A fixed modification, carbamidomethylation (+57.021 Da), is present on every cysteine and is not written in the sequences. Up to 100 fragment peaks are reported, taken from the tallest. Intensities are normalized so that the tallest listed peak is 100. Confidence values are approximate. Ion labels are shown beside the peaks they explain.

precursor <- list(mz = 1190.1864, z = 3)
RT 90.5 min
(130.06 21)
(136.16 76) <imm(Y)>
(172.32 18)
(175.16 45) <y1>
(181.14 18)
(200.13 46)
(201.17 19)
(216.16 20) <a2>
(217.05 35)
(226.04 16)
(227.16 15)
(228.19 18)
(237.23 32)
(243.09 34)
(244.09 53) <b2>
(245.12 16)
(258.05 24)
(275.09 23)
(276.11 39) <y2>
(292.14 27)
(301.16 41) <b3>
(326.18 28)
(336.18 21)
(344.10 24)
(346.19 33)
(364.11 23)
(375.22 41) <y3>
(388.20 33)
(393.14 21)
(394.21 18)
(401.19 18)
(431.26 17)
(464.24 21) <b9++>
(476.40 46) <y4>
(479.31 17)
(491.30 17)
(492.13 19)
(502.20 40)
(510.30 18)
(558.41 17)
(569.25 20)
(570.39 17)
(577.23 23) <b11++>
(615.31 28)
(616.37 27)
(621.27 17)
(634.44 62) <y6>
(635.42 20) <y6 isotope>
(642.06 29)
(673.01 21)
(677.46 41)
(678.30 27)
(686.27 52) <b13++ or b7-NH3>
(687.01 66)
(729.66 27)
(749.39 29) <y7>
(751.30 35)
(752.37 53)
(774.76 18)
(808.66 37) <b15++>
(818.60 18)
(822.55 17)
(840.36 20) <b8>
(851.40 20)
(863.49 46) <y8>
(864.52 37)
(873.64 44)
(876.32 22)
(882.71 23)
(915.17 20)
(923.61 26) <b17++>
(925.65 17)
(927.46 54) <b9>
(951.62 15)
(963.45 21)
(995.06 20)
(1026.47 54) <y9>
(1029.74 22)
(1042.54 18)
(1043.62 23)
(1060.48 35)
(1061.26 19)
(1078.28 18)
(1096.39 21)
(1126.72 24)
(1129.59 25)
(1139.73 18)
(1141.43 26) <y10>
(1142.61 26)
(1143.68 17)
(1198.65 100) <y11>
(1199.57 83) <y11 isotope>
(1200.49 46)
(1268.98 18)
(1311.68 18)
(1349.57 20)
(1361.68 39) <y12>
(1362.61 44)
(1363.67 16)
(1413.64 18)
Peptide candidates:
1) NEGVDSTHSPEFAMLETYQAYGDYNDSATVTR 99%
PTMs: none
Calculated monoisotopic mass: 3567.5372 Da
Measured neutral mass: 3567.537 Da

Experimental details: The sample originates from Mycolicibacterium smegmatis. Whole-cell proteomics of Mycobacterium smegmatis wild type and a nagA deletion mutant grown in 7H9 medium to mid-exponential phase. The study asks how loss of the GlcNAc-6-P deacetylase NagA changes cell wall related protein abundance. Experimental condition: material: whole cells; medium: Middlebrook 7H9; time: mid-exponential phase (OD600 0.8); genotype: nagA deletion mutant. Proteolytic enzyme: trypsin. Instrument used: Orbitrap Fusion. Expect fragment mass errors of up to 0.5 m/z.